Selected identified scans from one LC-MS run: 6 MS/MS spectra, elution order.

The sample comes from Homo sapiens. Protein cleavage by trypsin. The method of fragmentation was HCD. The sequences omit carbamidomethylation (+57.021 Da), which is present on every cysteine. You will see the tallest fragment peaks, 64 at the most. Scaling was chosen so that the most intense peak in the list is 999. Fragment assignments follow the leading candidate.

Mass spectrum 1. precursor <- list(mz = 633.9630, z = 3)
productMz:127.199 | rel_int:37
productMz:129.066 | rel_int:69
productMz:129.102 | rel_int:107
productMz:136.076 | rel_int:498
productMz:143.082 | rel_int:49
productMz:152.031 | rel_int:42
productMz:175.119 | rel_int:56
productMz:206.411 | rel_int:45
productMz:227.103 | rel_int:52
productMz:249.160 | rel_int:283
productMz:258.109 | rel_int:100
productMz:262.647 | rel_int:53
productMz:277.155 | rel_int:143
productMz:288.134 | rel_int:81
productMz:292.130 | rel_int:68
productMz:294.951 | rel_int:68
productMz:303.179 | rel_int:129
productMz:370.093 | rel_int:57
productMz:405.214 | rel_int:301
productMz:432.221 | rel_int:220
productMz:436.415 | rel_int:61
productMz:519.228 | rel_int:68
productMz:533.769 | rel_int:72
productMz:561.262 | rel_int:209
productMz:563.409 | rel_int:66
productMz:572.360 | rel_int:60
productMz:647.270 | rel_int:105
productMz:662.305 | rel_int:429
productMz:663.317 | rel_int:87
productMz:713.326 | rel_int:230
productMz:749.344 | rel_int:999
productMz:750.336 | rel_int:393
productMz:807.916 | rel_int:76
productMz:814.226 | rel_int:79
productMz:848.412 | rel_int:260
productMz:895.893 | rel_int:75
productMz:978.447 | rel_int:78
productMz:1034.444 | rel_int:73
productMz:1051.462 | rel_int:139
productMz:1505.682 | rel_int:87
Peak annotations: 175.119 y1; 303.179 y2; 432.221 y3; 561.262 y4; 662.305 y5; 749.344 y6; 848.412 y7; 277.155 b2; 405.214 b3; 1034.444 b8-NH3; 249.160 a2; 227.103 internal-PE; 258.109 internal-QE; 292.130 internal-YQ; 647.270 internal-PEYQE; 136.076 imm Y
Call: LYQPEYQEVSTEEQR with an M+1 precursor
Match confidence: fairly high, 90%
Explained intensity: 64%

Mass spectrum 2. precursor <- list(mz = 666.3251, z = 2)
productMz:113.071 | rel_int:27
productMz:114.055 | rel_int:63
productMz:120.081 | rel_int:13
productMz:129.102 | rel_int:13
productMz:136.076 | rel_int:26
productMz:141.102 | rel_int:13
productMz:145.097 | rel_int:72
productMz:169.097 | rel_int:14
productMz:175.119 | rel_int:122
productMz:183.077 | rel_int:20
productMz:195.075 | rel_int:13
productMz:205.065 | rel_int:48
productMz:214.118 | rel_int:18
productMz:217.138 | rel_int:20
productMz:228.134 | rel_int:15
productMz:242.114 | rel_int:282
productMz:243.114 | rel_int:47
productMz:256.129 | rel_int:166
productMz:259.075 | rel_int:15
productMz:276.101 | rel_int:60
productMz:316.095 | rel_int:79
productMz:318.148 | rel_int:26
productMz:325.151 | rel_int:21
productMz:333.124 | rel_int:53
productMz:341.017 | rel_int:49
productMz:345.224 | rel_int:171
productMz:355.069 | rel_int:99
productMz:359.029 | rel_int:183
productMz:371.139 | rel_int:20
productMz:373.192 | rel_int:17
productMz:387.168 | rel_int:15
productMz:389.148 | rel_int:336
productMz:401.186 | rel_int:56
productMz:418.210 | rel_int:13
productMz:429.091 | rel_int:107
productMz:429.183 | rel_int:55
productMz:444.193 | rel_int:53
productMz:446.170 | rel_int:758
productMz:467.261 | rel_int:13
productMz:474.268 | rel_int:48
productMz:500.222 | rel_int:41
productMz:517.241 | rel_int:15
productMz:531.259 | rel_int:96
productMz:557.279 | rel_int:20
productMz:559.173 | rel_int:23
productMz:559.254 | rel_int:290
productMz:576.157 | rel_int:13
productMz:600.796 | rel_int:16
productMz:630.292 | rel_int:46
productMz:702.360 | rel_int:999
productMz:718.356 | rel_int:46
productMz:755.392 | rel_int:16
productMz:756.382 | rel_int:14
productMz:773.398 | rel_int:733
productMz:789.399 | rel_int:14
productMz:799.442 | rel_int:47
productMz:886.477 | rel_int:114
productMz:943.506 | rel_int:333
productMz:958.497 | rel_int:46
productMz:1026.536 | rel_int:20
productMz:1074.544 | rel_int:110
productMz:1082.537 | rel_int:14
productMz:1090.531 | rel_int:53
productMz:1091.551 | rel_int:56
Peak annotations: 175.119 y1; 345.224 y3; 474.268 y4; 702.360 y6; 773.398 y7; 886.477 y8; 943.506 y9; 1074.544 y10; 389.148 b4; 446.170 b5; 559.254 b6; 630.292 b7; 755.392 y7-H2O; 371.139 b4-H2O; 531.259 a6; 141.102 internal-AP-CO; 169.097 internal-AP; 373.192 internal-MGLA; 429.183 internal-APME
Call: GAQ(deam)MGLAPMEGIR
Match confidence: high, 99%
Explained intensity: 67%

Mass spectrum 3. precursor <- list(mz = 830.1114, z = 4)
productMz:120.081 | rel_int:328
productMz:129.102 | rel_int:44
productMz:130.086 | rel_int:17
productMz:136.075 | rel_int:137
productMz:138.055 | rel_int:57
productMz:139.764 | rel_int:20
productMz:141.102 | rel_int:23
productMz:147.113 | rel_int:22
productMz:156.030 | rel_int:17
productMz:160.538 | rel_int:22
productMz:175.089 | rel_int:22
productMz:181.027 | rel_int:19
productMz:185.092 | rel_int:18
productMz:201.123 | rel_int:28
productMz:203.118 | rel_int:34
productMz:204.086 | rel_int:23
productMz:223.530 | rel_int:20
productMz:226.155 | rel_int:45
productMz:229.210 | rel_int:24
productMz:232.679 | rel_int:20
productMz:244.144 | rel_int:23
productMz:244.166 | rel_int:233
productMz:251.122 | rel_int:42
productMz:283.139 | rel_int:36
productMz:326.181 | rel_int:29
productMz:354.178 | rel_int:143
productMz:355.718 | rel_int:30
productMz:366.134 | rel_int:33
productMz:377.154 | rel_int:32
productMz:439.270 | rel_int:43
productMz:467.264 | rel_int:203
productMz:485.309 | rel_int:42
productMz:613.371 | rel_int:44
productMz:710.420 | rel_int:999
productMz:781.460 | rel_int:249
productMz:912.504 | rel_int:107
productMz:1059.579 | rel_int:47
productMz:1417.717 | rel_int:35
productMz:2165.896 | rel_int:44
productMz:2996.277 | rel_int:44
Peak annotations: 147.113 y1; 244.166 y2; 485.309 y5; 613.371 y7; 710.420 y8; 355.718 y8²⁺; 781.460 y9; 912.504 y10; 1059.579 y11; 129.102 y1-H2O; 130.086 y1-NH3; 226.155 y2-H2O; 141.102 a2; 283.139 internal-PGAG; 354.178 internal-PGAGA; 366.134 internal-SDY; 467.264 internal-PGAGAI; 120.081 imm F; 136.075 imm Y
Call: APDTNKEDDSKDNDSESDYMFMAPGAGAIPK with an M+1 precursor
Match confidence: fairly high, 85%
Explained intensity: 82%

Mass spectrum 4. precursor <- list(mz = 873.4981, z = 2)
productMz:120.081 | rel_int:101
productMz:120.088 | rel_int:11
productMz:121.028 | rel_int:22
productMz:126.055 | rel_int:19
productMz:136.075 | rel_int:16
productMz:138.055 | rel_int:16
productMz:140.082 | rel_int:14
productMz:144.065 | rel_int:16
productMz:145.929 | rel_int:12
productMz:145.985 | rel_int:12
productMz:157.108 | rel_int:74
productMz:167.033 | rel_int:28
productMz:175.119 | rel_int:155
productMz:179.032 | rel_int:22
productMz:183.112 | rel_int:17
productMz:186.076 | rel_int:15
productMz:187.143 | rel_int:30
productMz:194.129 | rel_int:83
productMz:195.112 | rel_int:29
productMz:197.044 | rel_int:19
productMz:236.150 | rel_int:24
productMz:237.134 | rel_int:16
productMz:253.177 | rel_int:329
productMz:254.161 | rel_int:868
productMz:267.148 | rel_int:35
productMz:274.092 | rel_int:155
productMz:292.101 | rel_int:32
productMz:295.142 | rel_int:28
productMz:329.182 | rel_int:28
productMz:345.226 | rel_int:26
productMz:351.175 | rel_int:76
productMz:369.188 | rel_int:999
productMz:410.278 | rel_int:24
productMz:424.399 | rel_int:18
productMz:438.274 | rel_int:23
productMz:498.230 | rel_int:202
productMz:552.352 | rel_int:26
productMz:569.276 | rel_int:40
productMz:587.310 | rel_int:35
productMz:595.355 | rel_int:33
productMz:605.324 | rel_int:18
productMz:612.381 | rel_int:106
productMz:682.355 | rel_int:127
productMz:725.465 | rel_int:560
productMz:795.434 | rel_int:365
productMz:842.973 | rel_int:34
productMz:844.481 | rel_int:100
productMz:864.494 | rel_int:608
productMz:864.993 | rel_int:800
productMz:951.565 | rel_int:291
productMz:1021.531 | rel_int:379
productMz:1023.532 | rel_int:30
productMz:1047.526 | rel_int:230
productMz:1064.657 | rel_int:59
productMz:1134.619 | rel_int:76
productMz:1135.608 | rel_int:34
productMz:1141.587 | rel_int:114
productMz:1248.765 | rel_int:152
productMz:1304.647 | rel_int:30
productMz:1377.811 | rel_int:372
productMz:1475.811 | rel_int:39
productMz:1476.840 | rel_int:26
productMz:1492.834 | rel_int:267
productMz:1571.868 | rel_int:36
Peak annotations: 175.119 y1; 345.226 y3; 612.381 y6; 725.465 y7; 951.565 y9; 1064.657 y10; 1248.765 y12; 1377.811 y13; 1492.834 y14; 254.161 b2; 369.188 b3; 498.230 b4; 569.276 b5; 682.355 b6; 795.434 b7; 1021.531 b9; 1134.619 b10; 1571.868 b15; 157.108 y1-H2O; 595.355 y6-NH3; 1475.811 y14-NH3; 236.150 b2-H2O; 237.134 b2-NH3; 351.175 b3-H2O; 864.494 precursor-H2O²⁺; 864.993 precursor-NH3²⁺; 438.274 internal-PGLGL
Call: RPDQ(deam)ALLPELPGLGLR
Match confidence: high, 99%
Explained intensity: 79%

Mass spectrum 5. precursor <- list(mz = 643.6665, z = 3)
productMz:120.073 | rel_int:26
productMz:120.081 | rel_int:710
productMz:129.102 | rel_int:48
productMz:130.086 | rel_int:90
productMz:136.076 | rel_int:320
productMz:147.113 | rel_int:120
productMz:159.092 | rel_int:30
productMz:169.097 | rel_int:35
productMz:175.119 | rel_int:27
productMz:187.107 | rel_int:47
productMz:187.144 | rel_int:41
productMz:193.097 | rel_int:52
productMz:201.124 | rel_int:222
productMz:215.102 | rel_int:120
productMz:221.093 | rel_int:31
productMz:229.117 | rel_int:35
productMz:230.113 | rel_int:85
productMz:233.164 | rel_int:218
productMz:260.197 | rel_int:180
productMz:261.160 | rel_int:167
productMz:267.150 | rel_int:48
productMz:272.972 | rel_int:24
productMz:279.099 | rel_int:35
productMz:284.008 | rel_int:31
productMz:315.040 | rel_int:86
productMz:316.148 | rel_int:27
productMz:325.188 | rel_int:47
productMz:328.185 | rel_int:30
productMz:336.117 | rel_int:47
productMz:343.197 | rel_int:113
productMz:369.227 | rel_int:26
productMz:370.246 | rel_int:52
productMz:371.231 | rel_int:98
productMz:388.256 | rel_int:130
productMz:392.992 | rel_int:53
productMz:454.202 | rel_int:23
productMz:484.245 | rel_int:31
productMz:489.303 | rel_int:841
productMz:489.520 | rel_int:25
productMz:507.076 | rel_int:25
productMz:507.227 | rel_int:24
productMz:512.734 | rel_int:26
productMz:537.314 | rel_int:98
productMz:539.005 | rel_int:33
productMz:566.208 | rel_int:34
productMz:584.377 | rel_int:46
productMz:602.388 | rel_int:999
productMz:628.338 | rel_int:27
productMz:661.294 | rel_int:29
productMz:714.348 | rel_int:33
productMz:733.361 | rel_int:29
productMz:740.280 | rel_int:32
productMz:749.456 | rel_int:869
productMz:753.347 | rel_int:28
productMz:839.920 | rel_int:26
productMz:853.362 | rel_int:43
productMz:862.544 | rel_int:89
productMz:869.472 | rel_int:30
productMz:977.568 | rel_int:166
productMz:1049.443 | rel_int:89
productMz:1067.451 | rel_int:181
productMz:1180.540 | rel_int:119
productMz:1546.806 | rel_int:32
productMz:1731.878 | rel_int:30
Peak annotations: 147.113 y1; 260.197 y2; 388.256 y3; 489.303 y4; 602.388 y5; 749.456 y6; 862.544 y7; 977.568 y8; 215.102 b2; 328.185 b3; 1067.451 b10; 1180.540 b11; 129.102 y1-H2O; 130.086 y1-NH3; 370.246 y3-H2O; 371.231 y3-NH3; 584.377 y5-H2O; 484.245 b5-H2O; 1049.443 b10-H2O; 187.107 a2; 193.097 internal-GY-CO; 201.124 internal-IS; 221.093 internal-GY; 229.117 internal-DI; 230.113 internal-TQ; 233.164 internal-LF-CO; 261.160 internal-LF; 279.099 internal-YD; 316.148 internal-DIS; 325.188 internal-ITQ-H2O; 336.117 internal-GYD; 343.197 internal-ITQ; 120.081 imm F; 136.076 imm Y
Call: VDISSTEGYDLFITQLK
Match confidence: high, 99%
Explained intensity: 86%

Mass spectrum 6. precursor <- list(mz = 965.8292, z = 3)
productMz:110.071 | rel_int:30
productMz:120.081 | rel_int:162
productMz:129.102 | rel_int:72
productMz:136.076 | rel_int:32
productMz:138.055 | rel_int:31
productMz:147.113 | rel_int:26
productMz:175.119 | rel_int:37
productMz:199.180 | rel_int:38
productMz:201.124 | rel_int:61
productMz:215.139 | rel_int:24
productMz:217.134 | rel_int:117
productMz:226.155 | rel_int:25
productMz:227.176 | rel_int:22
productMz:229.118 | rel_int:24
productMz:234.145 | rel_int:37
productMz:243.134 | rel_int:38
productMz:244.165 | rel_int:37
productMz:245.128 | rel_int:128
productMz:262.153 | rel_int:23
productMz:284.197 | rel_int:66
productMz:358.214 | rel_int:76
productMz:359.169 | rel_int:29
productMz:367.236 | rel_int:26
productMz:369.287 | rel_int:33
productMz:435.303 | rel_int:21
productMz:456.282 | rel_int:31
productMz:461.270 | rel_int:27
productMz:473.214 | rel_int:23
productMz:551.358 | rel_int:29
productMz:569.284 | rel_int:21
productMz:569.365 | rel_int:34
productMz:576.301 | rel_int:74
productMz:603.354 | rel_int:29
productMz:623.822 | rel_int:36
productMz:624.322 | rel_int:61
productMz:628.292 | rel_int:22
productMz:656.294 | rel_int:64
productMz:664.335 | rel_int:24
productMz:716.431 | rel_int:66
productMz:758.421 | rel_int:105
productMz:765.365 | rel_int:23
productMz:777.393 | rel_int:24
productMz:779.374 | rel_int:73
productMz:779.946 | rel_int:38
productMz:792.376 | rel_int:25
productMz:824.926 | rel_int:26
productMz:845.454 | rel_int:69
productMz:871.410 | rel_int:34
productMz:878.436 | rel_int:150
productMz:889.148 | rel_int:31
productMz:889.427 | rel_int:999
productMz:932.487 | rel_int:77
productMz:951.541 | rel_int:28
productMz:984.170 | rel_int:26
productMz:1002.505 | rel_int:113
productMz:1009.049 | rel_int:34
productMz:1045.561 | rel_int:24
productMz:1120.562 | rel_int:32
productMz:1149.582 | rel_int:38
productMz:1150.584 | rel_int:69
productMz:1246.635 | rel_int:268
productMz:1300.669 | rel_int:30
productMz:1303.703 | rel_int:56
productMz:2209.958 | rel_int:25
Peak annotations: 147.113 y1; 234.145 y2; 461.270 y4; 576.301 y5; 792.376 y7; 889.427 y8; 1002.505 y9; 1149.582 y10; 1246.635 y11; 623.822 y11²⁺; 227.176 b2; 284.197 b3; 569.365 b6; 716.431 b7; 129.102 y1-H2O; 871.410 y8-H2O; 551.358 b6-H2O; 1303.703 b14-H2O; 199.180 a2; 201.124 internal-TV; 215.139 internal-LT; 217.134 internal-PF-CO; 245.128 internal-PF; 358.214 internal-PFL; 359.169 internal-NPF; 473.214 internal-NNPF; 656.294 internal-PSEDQV; 120.081 imm F; 624.322 y11²⁺+i; 1150.584 y10+i
Call: LLGLTAFGTTSSATVNNPFLPSEDQVSK with an M+1 precursor
Match confidence: fairly high, 85%
Explained intensity: 69%